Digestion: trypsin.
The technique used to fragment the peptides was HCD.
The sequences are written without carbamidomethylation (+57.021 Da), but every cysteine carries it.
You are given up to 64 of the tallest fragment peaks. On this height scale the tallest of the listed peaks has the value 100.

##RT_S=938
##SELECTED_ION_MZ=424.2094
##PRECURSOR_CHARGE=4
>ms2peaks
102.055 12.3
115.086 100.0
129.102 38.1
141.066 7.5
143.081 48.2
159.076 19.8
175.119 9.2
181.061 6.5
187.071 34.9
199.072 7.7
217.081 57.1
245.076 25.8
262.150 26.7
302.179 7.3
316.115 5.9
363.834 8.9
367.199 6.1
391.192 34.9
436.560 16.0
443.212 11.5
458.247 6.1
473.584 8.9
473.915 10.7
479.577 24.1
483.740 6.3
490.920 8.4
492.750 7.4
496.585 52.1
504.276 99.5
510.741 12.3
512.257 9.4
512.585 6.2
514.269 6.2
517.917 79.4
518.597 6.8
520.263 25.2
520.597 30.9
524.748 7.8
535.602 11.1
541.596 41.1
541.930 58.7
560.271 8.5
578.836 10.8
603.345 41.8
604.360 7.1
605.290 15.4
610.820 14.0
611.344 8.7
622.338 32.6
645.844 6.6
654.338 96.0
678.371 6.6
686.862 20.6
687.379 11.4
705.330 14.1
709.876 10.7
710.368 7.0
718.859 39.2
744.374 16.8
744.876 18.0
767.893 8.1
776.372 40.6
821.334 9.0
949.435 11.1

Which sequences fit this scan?
1. AADESERGM[Oxidation]KVIESR, probability 99%

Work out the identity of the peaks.
175.119 is y1, 262.150 is y2, 391.192 is y3, 504.276 is y4, 603.345 is y5, 302.179 is y5²⁺, 610.820 is y10²⁺, 654.338 is y11²⁺, 436.560 is y11³⁺, 718.859 is y12²⁺, 479.577 is y12³⁺, 776.372 is y13²⁺, 517.917 is y13³⁺, 541.596 is y14³⁺, 143.081 is b2, 622.338 is y11-CH4SO²⁺, 686.862 is y12-CH4SO²⁺, 744.374 is y13-CH4SO²⁺, 115.086 is a2, 159.076 is int AD-CO, 187.071 is int AD, 199.072 is int ES-H2O, 217.081 is int ES, 245.076 is int DE, 316.115 is int ADE, 102.055 is imm. E, 541.930 is y14³⁺ iso1, 744.876 is y13-CH4SO²⁺ iso1

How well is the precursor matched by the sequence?
Calculated m/z: 424.2098; error: -0.9 ppm.

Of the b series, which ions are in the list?
b2.

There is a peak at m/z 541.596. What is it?
m/z 541.596, ion y14³⁺, the last 14 residues (ADESERGMKVIESR), charge 3+.

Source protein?
Tropomyosin alpha-1 chain (TPM1, P09493), residues 119 to 133.